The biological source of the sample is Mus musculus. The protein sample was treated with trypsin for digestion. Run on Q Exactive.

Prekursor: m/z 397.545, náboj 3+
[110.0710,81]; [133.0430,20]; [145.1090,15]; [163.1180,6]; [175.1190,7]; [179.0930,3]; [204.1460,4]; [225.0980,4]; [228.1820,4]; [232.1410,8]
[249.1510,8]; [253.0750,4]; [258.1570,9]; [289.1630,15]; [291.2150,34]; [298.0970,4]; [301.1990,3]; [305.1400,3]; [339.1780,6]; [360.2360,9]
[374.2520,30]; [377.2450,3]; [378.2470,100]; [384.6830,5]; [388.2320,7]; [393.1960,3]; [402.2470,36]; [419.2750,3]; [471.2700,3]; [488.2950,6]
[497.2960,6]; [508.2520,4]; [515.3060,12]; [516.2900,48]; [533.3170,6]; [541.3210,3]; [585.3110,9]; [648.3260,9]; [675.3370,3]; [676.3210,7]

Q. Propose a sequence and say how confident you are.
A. [iTRAQ4plex]-SGLNC[Carbamidomethyl]HSK[iTRAQ4plex] (high)

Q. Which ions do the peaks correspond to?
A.
m/z 110.0710: imm. H
m/z 133.0430: imm. C(cam)
m/z 145.1090: intact tag
m/z 204.1460: a1
m/z 225.0980: int. HS
m/z 232.1410: b1
m/z 249.1510: y3-H2O++
m/z 258.1570: y3++
m/z 289.1630: b2
m/z 291.2150: y1
m/z 298.0970: int. C[Carbamidomethyl]H
m/z 360.2360: y2-H2O
m/z 374.2520: a3
m/z 378.2470: y2
m/z 402.2470: b3
m/z 488.2950: a4
m/z 497.2960: y3-H2O
m/z 515.3060: y3
m/z 516.2900: b4
m/z 648.3260: a5
m/z 675.3370: y4
m/z 676.3210: b5

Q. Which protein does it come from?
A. Colipase-like protein 2 (Clpsl2, Q3UW21), residues 84 to 91.

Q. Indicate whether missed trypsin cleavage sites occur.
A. Missed cleavages: none.